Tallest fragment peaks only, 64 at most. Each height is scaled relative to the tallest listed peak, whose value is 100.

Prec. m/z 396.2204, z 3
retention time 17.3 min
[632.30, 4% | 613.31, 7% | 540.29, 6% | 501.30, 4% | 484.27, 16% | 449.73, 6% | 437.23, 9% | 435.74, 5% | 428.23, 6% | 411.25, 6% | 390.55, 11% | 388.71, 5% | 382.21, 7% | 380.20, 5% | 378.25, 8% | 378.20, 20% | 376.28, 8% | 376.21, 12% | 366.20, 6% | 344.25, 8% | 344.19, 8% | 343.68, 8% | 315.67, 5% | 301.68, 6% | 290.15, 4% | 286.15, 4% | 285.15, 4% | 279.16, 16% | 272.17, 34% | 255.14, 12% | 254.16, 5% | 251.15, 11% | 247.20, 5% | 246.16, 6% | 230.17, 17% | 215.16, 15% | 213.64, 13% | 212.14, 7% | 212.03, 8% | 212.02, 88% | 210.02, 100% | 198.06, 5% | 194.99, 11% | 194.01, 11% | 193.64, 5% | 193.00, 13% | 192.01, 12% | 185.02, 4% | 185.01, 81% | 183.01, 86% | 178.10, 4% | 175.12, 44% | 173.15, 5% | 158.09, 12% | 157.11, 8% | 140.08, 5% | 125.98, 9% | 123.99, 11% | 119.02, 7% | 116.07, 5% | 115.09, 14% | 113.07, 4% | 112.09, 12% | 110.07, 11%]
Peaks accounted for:
- 112.09: immonium R-NH3
- 157.11: y1-H2O
- 158.09: y1-NH3
- 175.12: y1
- 193.64: b1^2+
- 230.17: tag ion
- 251.15: b2^2+
- 254.16: y2-H2O
- 255.14: y2-NH3
- 272.17: y2
- 279.16: y4^2+
- 315.67: b3^2+
- 343.68: y5^2+
- 380.20: b4^2+
- 390.55: precursor-NH3^3+
- 411.25: y3-NH3
- 449.73: b5-NH3^2+
- 484.27: b2-NH3
- 501.30: b2
- 540.29: y4-NH3
- 613.31: b3-NH3
Peptide matches:
  [+229.1629]-RDEERPR	0.99
Modifications: a TMT 6/10/11-plex tag on the N-terminus | Formula: C45[13C]4H84N17[15N]O16 | Calculated monoisotopic mass: 1185.6417 Da | Mass error: -2.0 ppm | Bonds covered: 6 of 6 | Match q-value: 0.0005 | Organism: Homo sapiens | Precursor neutral mass: 1185.639 Da

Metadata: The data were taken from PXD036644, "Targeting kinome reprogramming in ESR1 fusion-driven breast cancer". Organisms in this study: Homo sapiens and Mus musculus. Sample conditions: material: patient-derived xenograft tumor; clinical group: ER-positive breast cancer; fraction: 04. Proteolytic enzyme: trypsin. Instrument and fragmentation method: LTQ Orbitrap, HCD.